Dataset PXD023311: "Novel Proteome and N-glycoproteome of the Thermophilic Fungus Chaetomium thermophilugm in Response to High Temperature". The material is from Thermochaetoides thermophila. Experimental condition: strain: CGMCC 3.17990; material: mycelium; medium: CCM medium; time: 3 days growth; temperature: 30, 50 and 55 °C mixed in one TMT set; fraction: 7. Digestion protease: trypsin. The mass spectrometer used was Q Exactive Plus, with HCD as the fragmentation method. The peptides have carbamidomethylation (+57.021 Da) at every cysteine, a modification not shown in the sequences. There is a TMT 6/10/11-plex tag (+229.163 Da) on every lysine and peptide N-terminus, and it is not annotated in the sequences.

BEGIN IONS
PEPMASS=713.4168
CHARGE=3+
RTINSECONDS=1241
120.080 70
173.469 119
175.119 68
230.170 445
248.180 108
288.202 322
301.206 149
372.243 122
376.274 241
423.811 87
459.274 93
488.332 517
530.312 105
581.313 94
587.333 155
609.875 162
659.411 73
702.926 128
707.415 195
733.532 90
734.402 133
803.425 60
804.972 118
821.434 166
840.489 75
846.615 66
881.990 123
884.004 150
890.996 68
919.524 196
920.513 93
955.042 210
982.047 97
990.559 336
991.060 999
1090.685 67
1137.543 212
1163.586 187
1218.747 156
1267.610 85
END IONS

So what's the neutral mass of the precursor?
By the relation M = (m/z − 1.00728) × 3, M is 2137.229 Da.

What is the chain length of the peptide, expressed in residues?
A total of 15 residues.

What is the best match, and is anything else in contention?
1) AASAGFSVGADELKK [high]

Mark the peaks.
immonium F at 120.080; cleaved tag at 230.170; b1 at 301.206; b2 at 372.243; y1 at 376.274; y3++ at 423.811; b3 at 459.274; y4++ at 488.332; b4 at 530.312; b5 at 587.333; y7++ at 609.875; y8++ at 659.411; y9++ at 702.926; parent-H2O+++ at 707.415; y2 at 733.532; b6 at 734.402; b7-H2O at 803.425; y11++ at 804.972; b7 at 821.434; y12++ at 840.489; y3 at 846.615; b14++ at 881.990; y13++ at 884.004; y14++ at 919.524; y5 at 1090.685; b11 at 1163.586; y7 at 1218.747

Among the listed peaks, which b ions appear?
b1, b2, b3, b4, b5, b6, b7, b11 and b14.

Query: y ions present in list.
y1, y2, y3, y4, y5, y7, y8, y9, y11, y12, y13 and y14.

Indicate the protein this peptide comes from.
Profilin (CTHT_0032700, G0S593, Chaetomium thermophilum), residues 32 to 46.

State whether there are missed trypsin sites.
The sequence shows 1: after K14.